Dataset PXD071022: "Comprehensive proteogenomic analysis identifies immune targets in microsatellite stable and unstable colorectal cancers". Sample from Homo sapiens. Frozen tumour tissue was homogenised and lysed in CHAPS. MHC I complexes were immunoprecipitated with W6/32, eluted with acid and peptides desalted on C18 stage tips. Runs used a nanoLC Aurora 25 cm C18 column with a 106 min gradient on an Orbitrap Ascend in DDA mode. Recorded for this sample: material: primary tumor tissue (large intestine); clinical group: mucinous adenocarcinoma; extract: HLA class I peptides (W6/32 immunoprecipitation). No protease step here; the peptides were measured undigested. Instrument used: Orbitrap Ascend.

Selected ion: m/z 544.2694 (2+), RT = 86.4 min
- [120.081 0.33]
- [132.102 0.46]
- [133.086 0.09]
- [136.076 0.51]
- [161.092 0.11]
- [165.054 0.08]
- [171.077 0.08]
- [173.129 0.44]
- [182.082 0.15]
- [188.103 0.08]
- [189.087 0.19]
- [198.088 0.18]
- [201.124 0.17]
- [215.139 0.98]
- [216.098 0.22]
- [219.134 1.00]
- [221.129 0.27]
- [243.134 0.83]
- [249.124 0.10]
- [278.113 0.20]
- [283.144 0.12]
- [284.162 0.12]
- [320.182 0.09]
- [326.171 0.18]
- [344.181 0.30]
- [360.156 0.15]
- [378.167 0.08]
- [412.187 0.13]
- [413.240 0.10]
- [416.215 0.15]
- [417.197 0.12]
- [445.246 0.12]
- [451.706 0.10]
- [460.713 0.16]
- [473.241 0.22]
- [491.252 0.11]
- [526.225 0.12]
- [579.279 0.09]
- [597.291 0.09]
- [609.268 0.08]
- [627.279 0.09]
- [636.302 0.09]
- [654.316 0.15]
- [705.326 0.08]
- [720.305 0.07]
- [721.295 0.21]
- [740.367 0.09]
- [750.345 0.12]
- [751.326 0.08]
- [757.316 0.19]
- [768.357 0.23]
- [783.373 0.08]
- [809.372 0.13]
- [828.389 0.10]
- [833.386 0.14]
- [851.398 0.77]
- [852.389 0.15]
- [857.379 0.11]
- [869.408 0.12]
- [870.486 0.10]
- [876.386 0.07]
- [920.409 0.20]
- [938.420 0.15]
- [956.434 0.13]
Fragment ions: 132.102 = y1 +I; 219.134 = y2 +S; 320.182 = y3 +T; 597.291 = y5 +YN; 243.134 = b2 +IE; 344.181 = b3 +T; 491.252 = b4 +F; 654.316 = b5 +Y; 768.357 = b6 +N; 869.408 = b7 +T; 956.434 = b8 +S; 201.124 = y2-H2O; 416.215 = y4-H2O; 417.197 = y4-NH3; 579.279 = y5-H2O; 828.389 = y7-NH3; 326.171 = b3-H2O; 473.241 = b4-H2O; 636.302 = b5-H2O; 750.345 = b6-H2O; 751.326 = b6-NH3; 851.398 = b7-H2O; 938.420 = b8-H2O; 215.139 = a2; 740.367 = a6; 161.092 = internal TS-CO; 171.077 = internal TS-H2O; 188.103 = internal NT-CO; 189.087 = internal TS; 198.088 = internal NT-H2O; 216.098 = internal NT; 221.129 = internal TF-CO; 249.124 = internal TF; 278.113 = internal YN; 360.156 = internal ETF-H2O; 378.167 = internal ETF; 412.187 = internal TFY; 120.081 = imm. F; 136.076 = imm. Y
Leading candidate: IETFYNTSI
Est. probability: 99%
Could also be: none found
PTMs: none | Calculated monoisotopic mass: 1086.5233 Da | Precursor mass error: +0.8 ppm | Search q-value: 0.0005 | Protein's organism: Homo sapiens | Observed mass: 1086.524 Da | Order not fixed by the main ion series: I1-E2